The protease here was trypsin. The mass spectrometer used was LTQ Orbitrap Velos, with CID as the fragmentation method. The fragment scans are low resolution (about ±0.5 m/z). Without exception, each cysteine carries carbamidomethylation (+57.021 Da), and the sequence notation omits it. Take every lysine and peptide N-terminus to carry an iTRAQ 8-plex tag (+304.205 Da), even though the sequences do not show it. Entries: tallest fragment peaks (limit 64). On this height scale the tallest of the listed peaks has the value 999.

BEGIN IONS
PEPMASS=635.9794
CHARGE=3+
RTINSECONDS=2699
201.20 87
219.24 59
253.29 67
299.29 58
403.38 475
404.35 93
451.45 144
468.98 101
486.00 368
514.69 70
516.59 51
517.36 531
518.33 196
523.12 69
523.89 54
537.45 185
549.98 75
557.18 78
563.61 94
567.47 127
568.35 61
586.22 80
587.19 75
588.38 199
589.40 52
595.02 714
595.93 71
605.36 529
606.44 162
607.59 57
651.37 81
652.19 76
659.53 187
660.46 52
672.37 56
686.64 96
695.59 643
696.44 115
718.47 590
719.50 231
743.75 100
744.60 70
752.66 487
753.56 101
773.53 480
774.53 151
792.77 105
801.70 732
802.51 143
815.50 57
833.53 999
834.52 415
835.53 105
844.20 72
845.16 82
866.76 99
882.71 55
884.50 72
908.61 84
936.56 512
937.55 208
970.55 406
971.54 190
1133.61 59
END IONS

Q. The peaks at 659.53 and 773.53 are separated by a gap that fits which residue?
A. A residue mass of 114.04, that of asparagine (N), matches the observed gap of 114.00.

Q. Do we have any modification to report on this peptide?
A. No, nothing to report.

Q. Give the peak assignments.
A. 403.38 y3+ +VER; 518.33 y4+ +D; 605.36 y5+ +S; 718.47 y6+ +I; 833.53 y7+ +D; 970.55 y8+ +H; 486.00 y8++; 1133.61 y9+ +Y; 567.47 y9++; 695.59 y12++ +AAN; 517.36 b2+ +PD; 588.38 b3+ +A; 659.53 b4+ +A; 773.53 b5+ +N; 936.56 b6+ +Y; 468.98 b6++; 537.45 b7++ +H; 595.02 b8++ +D; 752.66 b11++ +ISD; 801.70 b12++ +V; 866.76 b13++ +E; 815.50 y7-H2O+; 404.35 y3+ M+1; 589.40 b3+ M+1; 606.44 y5+ M+1; 660.46 b4+ M+1; 719.50 y6+ M+1; 774.53 b5+ M+1; 834.52 y7+ M+1; 937.55 b6+ M+1; 971.54 y8+ M+1

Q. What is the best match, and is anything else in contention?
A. PDAANYHDISDVER
ID confidence: near certain, 99%
Lower-ranked matches: nothing close

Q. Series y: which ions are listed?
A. y3, y4, y5, y6, y7, y8, y9 and y12.

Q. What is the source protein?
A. inorganic diphosphatase (Ppa1, Q499R7, Rattus norvegicus), residues 206 to 219.